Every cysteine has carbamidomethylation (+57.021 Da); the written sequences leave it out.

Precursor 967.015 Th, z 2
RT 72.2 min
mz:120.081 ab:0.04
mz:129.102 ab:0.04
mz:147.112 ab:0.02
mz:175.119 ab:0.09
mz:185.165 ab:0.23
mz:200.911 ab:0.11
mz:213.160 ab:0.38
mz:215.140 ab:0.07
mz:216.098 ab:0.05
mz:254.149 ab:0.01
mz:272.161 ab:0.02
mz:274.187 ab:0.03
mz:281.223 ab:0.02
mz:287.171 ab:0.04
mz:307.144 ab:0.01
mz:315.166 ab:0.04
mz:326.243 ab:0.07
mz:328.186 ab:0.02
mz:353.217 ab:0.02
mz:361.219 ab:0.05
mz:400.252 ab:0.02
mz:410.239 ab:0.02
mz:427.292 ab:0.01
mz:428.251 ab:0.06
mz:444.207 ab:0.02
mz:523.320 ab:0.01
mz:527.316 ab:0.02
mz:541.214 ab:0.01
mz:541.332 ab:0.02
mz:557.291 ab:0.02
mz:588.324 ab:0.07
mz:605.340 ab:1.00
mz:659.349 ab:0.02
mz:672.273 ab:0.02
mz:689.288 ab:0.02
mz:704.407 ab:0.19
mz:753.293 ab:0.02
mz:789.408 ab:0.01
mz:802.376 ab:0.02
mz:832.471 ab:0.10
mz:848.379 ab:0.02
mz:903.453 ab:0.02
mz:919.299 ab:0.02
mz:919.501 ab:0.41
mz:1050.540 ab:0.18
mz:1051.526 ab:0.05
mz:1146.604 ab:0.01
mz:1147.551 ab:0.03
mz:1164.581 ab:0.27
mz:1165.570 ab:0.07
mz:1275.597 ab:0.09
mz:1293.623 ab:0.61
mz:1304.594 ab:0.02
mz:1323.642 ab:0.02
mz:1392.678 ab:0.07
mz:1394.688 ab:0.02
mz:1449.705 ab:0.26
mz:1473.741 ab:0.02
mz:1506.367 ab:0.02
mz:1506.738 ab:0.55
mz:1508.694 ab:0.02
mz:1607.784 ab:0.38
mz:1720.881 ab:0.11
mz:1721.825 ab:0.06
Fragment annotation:
y1 +R: 175.119
y2 +V: 274.187
y3 +S: 361.219
y5 +PF: 605.340
y6 +V: 704.407
y7 +Q: 832.471
y8 +S: 919.501
y9 +M: 1050.540
y10 +N: 1164.581
y11 +E: 1293.623
y13 +GV: 1449.705
y14 +G: 1506.738
y15 +T: 1607.784
y16 +L: 1720.881
b2 +IV: 213.160
b3 +L: 326.243
b4 +T: 427.292
b6 +GG: 541.332
y10-NH3: 1147.551
b6-H2O: 523.320
a2: 185.165
int. LT: 215.140
int. SQ: 216.098
int. LTG-H2O: 254.149
int. LTG: 272.161
int. SQV: 315.166
imm(F): 120.081
Sequence: IVLTGGVENMSQVPFSVR
P(correct): 99%
PTMs: none | Monoisotopic mass: 1932.0139 Da | Share of listed intensity explained: 82% | From protein: 3-ketoacyl-CoA thiolase, mitochondrial (408291, A0A7M7R2I6) | Protein positions: 115-132 | Organism: Apis mellifera | Precursor neutral mass: 1932.015 Da | Residues the ladder does not order: I1-V2, P14-F15

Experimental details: Taxon: Apis mellifera. Cleaved with trypsin. Measured on Q Exactive.